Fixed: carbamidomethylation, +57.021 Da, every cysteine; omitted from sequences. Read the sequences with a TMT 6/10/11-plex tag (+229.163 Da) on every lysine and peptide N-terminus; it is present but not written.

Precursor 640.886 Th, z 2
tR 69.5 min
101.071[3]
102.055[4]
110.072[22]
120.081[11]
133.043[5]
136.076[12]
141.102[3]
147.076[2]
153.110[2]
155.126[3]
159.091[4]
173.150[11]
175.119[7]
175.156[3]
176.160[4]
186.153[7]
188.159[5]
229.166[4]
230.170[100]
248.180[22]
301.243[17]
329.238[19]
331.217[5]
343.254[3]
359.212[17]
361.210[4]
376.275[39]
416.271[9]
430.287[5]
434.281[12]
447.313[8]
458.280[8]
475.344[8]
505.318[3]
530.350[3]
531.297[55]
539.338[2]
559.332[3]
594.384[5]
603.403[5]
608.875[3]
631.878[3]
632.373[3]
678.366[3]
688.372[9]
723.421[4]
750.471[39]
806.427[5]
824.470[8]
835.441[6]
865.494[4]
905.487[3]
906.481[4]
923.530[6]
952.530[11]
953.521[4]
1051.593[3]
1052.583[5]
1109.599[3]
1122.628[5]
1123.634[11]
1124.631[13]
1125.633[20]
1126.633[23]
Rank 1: VSN(deam)FQVK (99%)
Modified residues: deamidation on N3 | Share of listed intensity explained: 51% | Bonds covered: 6 of 6 | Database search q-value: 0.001 | Residues the ladder does not order: none
Fragment annotation: 376.275 is y1; 475.344 is y2; 603.403 is y3; 750.471 is y4; 865.494 is y5; 952.530 is y6; 329.238 is b1; 416.271 is b2; 531.297 is b3; 678.366 is b4; 806.427 is b5; 905.487 is b6; 301.243 is a1; 631.878 is prec-H2O^2+; 632.373 is prec-NH3^2+; 101.071 is imm Q; 120.081 is imm F; 230.170 is whole tag

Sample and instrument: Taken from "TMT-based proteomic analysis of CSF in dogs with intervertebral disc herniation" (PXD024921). Source species: Canis lupus familiaris. The enzyme used for digestion was trypsin. Spectrometer: Q Exactive Plus.